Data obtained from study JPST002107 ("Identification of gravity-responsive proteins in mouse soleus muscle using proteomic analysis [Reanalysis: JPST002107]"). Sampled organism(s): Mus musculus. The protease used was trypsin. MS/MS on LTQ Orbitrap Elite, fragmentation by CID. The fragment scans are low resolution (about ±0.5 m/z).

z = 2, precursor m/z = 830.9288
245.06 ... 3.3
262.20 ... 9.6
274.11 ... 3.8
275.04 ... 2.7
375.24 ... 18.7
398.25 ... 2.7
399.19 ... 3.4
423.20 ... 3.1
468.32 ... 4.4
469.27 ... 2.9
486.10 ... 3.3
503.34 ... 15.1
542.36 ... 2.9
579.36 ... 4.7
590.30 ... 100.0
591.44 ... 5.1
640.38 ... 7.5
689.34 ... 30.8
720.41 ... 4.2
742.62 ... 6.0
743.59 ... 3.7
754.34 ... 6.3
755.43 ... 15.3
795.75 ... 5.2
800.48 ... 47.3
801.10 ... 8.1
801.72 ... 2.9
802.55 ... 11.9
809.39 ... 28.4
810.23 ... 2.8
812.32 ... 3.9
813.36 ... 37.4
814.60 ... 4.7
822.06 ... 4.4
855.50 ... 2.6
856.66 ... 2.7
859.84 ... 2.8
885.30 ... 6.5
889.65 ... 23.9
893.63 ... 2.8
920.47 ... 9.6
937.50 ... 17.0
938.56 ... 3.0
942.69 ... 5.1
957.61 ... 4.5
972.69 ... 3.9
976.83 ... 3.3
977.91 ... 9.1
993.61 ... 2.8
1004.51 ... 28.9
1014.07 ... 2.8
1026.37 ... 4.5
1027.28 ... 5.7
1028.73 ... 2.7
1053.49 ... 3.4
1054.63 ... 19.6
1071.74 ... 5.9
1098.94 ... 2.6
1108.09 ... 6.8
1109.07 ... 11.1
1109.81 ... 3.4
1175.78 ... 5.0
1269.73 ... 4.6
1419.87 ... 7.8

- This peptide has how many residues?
  It contains 14 residues.

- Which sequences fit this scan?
  QLDEK(+43.01)DSLVSQLSR
P(correct): 90%

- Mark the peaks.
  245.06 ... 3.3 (unknown)
262.20 ... 9.6 (y2)
274.11 ... 3.8 (unknown)
275.04 ... 2.7 (unknown)
375.24 ... 18.7 (y3)
398.25 ... 2.7 (unknown)
399.19 ... 3.4 (unknown)
423.20 ... 3.1 (unknown)
468.32 ... 4.4 (b4-H2O)
469.27 ... 2.9 (unknown)
486.10 ... 3.3 (unknown)
503.34 ... 15.1 (y4)
542.36 ... 2.9 (unknown)
579.36 ... 4.7 (unknown)
590.30 ... 100.0 (y5)
591.44 ... 5.1 (y5 M+1)
640.38 ... 7.5 (b5-NH3)
689.34 ... 30.8 (y6)
720.41 ... 4.2 (unknown)
742.62 ... 6.0 (unknown)
743.59 ... 3.7 (unknown)
754.34 ... 6.3 (b6-H2O)
755.43 ... 15.3 (b6-NH3)
795.75 ... 5.2 (unknown)
800.48 ... 47.3 (unknown)
801.10 ... 8.1 (unknown)
801.72 ... 2.9 (unknown)
802.55 ... 11.9 (y7)
809.39 ... 28.4 (unknown)
810.23 ... 2.8 (unknown)
812.32 ... 3.9 (unknown)
813.36 ... 37.4 (unknown)
814.60 ... 4.7 (unknown)
822.06 ... 4.4 (prec-H2O^2)
855.50 ... 2.6 (unknown)
856.66 ... 2.7 (unknown)
859.84 ... 2.8 (unknown)
885.30 ... 6.5 (unknown)
889.65 ... 23.9 (y8)
893.63 ... 2.8 (unknown)
920.47 ... 9.6 (unknown)
937.50 ... 17.0 (unknown)
938.56 ... 3.0 (unknown)
942.69 ... 5.1 (unknown)
957.61 ... 4.5 (unknown)
972.69 ... 3.9 (b8)
976.83 ... 3.3 (unknown)
977.91 ... 9.1 (unknown)
993.61 ... 2.8 (unknown)
1004.51 ... 28.9 (y9)
1014.07 ... 2.8 (unknown)
1026.37 ... 4.5 (unknown)
1027.28 ... 5.7 (unknown)
1028.73 ... 2.7 (unknown)
1053.49 ... 3.4 (b9-H2O)
1054.63 ... 19.6 (b9-NH3)
1071.74 ... 5.9 (b9)
1098.94 ... 2.6 (unknown)
1108.09 ... 6.8 (unknown)
1109.07 ... 11.1 (unknown)
1109.81 ... 3.4 (unknown)
1175.78 ... 5.0 (y10)
1269.73 ... 4.6 (b11-NH3)
1419.87 ... 7.8 (y12)

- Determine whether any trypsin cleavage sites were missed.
  Zero missed sites.